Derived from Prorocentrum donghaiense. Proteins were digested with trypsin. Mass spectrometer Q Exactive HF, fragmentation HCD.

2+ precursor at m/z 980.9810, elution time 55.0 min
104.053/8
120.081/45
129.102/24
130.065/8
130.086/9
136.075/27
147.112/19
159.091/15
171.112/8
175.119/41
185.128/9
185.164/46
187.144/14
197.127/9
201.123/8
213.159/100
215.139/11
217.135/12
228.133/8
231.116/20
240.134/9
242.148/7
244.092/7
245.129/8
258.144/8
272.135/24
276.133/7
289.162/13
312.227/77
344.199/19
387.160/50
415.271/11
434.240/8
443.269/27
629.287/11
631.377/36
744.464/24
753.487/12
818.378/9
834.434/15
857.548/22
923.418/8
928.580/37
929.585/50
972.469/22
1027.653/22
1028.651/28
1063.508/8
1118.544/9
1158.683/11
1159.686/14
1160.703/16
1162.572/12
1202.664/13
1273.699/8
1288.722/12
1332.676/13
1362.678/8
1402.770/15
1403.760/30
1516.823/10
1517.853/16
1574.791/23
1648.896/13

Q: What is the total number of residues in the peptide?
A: Residues: 16.

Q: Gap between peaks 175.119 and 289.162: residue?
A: Measured gap 114.043 versus residue mass 114.043: a match to asparagine (N).

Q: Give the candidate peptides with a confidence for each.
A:
  RDDLEAVGYVLMYFNR 99%

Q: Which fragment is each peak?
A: 175.119 is y1 | 289.162 is y2 | 1162.572 is y9 | 1332.676 is y11 | 1574.791 is y13 | 272.135 is b2 | 387.160 is b3 | 629.287 is b5 | 1118.544 is b10 | 1362.678 is b12 | 972.469 is precursor-NH3²⁺ | 228.133 is AVG internal | 344.199 is VLM internal | 104.053 is imm(M) | 120.081 is imm(F) | 136.075 is imm(Y)

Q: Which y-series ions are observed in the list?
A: y1, y2, y9, y11 and y13.

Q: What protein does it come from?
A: Casein kinase I (PCOR1329_LOCUS78907, A0ABN9XVH7, Prorocentrum cordatum), residues 900 to 915.